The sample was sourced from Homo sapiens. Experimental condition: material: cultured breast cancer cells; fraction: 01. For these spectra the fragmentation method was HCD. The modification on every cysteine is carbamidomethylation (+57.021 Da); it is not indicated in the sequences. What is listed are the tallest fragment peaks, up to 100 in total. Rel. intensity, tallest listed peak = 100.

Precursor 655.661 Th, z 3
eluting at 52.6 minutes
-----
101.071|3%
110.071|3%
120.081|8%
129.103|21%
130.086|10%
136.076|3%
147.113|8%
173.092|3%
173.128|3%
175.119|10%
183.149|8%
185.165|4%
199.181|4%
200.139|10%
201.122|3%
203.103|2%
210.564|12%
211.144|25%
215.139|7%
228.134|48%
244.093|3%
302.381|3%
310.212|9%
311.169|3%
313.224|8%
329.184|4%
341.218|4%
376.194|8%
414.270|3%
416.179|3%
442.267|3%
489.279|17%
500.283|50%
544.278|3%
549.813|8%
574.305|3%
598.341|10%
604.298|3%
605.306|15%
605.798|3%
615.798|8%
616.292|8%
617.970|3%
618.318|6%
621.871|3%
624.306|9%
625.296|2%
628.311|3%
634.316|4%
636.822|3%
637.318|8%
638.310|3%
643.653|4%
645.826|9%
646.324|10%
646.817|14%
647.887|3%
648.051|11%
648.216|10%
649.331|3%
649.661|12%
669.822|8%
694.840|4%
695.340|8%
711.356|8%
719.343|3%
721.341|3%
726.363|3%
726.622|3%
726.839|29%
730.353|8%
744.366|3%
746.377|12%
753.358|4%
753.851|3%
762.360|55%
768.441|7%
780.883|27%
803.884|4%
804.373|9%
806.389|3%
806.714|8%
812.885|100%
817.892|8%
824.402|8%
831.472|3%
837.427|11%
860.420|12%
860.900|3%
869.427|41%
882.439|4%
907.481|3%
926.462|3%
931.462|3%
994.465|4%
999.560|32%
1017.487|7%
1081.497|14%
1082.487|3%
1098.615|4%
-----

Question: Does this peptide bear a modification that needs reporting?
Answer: Yes. Present: oxidation on M12.

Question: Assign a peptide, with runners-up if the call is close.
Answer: GGILTANEKSTM(+15.99)QELNSR
Chance of being right: 0.99

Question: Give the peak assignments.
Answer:
immonium Q	101.07
internal TA	173.09
y1	175.12
a3	200.14
internal LT	215.14
b3	228.13
internal NE	244.09
a4	313.22
b4	341.22
y3	376.19
a5	414.27
internal TANE	416.18
b5	442.27
y4	489.28
y5	618.32
parent-H2O^3	649.66
y11^2	669.82
y12-CH4SO^2	694.84
y12^2	726.84
y6	746.38
y13-H2O^2	753.36
y13-NH3^2	753.85
y13^2	762.36
y14-CH4SO^2	780.88
y14-H2O^2	803.88
y14-NH3^2	804.37
y14^2	812.89
y15-CH4SO^2	837.43
y15-H2O^2	860.42
y15^2	869.43
y8	994.47
y9	1081.50

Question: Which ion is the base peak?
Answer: The identity of the m/z 812.885 peak is y14^2: the last 14 residues (TANEKSTMQELNSR), charge 2+.